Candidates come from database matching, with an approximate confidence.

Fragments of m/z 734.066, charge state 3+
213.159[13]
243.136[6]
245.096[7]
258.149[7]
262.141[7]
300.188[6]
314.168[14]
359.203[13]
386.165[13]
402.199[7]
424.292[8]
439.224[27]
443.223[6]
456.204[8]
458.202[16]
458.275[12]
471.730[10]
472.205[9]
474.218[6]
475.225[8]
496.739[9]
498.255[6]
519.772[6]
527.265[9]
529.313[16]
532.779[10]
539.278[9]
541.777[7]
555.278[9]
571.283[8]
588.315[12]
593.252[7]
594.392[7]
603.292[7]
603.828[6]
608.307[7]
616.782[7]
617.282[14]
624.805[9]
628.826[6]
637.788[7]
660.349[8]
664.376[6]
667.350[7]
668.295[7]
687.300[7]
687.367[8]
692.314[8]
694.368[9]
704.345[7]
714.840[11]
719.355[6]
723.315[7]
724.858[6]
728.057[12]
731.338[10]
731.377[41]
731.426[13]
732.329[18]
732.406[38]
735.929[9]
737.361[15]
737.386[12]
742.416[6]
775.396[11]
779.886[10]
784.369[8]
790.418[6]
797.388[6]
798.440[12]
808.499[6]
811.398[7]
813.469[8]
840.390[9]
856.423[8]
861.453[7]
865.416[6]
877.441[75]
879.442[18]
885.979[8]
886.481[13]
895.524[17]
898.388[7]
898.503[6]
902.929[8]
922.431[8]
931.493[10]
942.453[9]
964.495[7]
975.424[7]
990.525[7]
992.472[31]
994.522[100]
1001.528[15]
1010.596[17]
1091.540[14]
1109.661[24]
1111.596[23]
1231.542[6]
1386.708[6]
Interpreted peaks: 994.52 y18++; 877.44 y7; 992.47 y8; 439.22 y7++; 1109.66 b11; 1010.60 b10; 1091.54 y9; 213.16 b2; 886.48 y16++; 728.06 precursor-H2O+++; 731.34 int PNQDLY; 496.74 y8++; 555.28 b6-H2O; 424.29 int KPVV; 300.19 b3; 498.26 b5-H2O; 1386.71 y12
Peptide matches:
1) VLSESGLKPVVVDPNQDLYK	90%
Molecular formula: C99H162N24O32
Calculated mass: 2199.1787 Da
Explained intensity: 32%
Bonds covered: 8 of 19
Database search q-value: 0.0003
Measured neutral mass: 2199.176 Da

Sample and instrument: The material is from Arabidopsis thaliana. The protease here was trypsin. Acquired on maXis.